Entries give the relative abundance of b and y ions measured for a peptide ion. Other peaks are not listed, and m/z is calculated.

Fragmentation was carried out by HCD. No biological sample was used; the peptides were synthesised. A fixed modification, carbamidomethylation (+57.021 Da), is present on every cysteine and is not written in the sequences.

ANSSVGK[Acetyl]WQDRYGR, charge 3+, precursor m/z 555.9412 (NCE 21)
186.087 [18] b2 | 273.119 [5] b3 |
360.151 [1] b4 | 397.699 [1] y6 2+ |
459.220 [2] b5 | 490.738 [8] y7 2+ |
575.791 [5] y8 2+ | 604.302 [75] y9 2+ |
653.836 [40] y10 2+ | 697.352 [37] y11 2+ |
740.868 [100] y12 2+ | 797.890 [6] y13 2+

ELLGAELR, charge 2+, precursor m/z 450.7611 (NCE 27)
175.119 [6] y1 | 243.134 [33] b2 |
288.203 [17] y2 | 329.698 [25] y6 2+ |
356.218 [1] b3 | 417.246 [17] y3 |
488.283 [17] y4 | 545.304 [100] y5 |
658.388 [43] y6

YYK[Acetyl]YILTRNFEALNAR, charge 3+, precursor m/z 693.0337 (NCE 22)
327.134 [12] b2 | 360.199 [2] y3 |
497.239 [32] b3 | 544.320 [11] y5 |
545.791 [7] y9 2+ | 572.313 [7] b8 2+ |
596.315 [12] y10 2+ | 629.335 [7] b9 2+ |
652.857 [29] y11 2+ | 660.303 [3] b4 |
673.363 [15] y6 | 702.869 [10] b10 2+ |
709.399 [42] y12 2+ | 767.390 [10] b11 2+ |
773.387 [7] b5 | 790.931 [100] y13 2+ |
820.431 [3] y7 | 875.984 [93] y14 2+ |
886.471 [7] b6 | 934.474 [3] y8 |
957.515 [10] y15 2+

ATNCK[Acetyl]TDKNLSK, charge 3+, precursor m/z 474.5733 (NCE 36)
147.113 [68] y1 | 173.092 [50] b2 |
234.145 [100] y2 | 295.187 [2] y5 2+ |
347.229 [29] y3 | 352.701 [2] y6 2+ |
403.224 [7] y7 2+ | 461.272 [32] y4 |
488.277 [22] y8 2+ | 568.292 [60] y9 2+ |
589.367 [40] y5 | 625.314 [52] y10 2+ |
675.838 [19] y11 2+ | 704.394 [27] y6 |
805.441 [70] y7 | 975.547 [33] y8 |
1135.578 [10] y9

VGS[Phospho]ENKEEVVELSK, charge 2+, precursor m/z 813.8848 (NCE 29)
147.113 [50] y1 | 234.145 [100] y2 |
347.229 [67] y3 | 476.271 [65] y4 |
526.718 [15] b9 2+ | 575.340 [38] y5 |
652.341 [67] y11 2+ | 674.408 [35] y6 |
803.451 [25] y7 | 932.494 [74] y8 |
1052.430 [22] b9 | 1060.589 [26] y9 |
1151.498 [17] b10 | 1174.631 [18] y10 |
1280.541 [25] b11

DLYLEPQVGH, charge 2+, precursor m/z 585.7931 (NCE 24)
156.077 [4] y1 | 213.098 [7] y2 |
229.118 [34] b2 | 312.167 [7] y3 |
333.664 [1] y6 2+ | 392.182 [56] b3 |
440.225 [2] y4 | 471.738 [29] y8 2+ |
505.266 [15] b4 | 537.278 [100] y5 |
634.308 [11] b5 | 666.321 [38] y6 |
779.405 [47] y7 | 942.468 [26] y8

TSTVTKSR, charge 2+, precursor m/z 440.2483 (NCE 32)
175.119 [17] y1 | 189.087 [21] b2 |
246.150 [3] y4 2+ | 262.151 [12] y2 |
290.135 [3] b3 | 295.685 [3] y5 2+ |
346.208 [23] y6 2+ | 389.725 [29] y7 2+ |
390.246 [20] y3 | 491.294 [100] y4 |
590.362 [55] y5 | 691.410 [69] y6 |
778.442 [17] y7